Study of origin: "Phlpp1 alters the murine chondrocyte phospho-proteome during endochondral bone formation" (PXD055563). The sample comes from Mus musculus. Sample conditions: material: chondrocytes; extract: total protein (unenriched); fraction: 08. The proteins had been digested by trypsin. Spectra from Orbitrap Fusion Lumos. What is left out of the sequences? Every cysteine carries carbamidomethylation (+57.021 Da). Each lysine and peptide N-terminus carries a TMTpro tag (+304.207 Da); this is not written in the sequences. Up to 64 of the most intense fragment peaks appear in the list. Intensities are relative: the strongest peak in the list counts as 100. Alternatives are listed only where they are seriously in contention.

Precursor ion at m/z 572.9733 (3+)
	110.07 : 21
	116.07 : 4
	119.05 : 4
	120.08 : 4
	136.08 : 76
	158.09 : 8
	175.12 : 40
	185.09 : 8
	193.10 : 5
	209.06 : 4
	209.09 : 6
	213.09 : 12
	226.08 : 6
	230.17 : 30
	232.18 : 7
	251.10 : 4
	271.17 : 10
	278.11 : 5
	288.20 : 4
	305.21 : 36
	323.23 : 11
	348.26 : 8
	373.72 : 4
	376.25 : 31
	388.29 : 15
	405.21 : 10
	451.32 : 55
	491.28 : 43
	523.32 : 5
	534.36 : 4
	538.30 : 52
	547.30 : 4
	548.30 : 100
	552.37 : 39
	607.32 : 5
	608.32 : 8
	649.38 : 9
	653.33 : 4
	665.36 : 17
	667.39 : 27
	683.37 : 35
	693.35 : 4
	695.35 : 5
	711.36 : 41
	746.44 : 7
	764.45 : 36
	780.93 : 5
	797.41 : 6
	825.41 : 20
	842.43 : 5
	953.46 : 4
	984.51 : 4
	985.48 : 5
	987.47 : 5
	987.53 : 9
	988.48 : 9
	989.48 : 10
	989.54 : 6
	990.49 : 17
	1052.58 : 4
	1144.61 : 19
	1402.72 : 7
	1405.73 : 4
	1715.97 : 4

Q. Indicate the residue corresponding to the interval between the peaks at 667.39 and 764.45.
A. Delta = 97.06; match: proline (P) (residue mass 97.05).

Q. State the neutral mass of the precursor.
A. Subtract 1.00728 from the m/z and multiply the result by 3: 1715.898 Da.

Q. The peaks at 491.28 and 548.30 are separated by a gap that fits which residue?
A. It works out to 57.02, which fits glycine (G) (residue mass 57.02).

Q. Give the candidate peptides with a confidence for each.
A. ADGYNQPDTK, probability 99%

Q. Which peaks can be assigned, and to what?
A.
548.30	b(3)
136.08	Y immonium
451.32	y(1)
491.28	b(2)
711.36	b(4)
552.37	y(2)
305.21	cleaved tag
764.45	y(4)
683.37	a(4)
376.25	b(1)
667.39	y(3)
825.41	b(5)
213.09	internal-PD
649.38	y(3)-18
185.09	internal-PD-28
348.26	a(1)
746.44	y(4)-18
797.41	a(5)
278.11	internal-YN
534.36	y(2)-18
693.35	b(4)-18
953.46	b(6)
373.72	y(4)-18(2+)

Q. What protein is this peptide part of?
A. Heterogeneous nuclear ribonucleoprotein Q (Syncrip, Q7TMK9), residues 567 to 576.

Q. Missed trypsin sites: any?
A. No missed cleavages.

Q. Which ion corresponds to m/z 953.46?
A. The annotation at m/z 953.46 is b(6), which stands for the first 6 residues (ADGYNQ), charge 1+.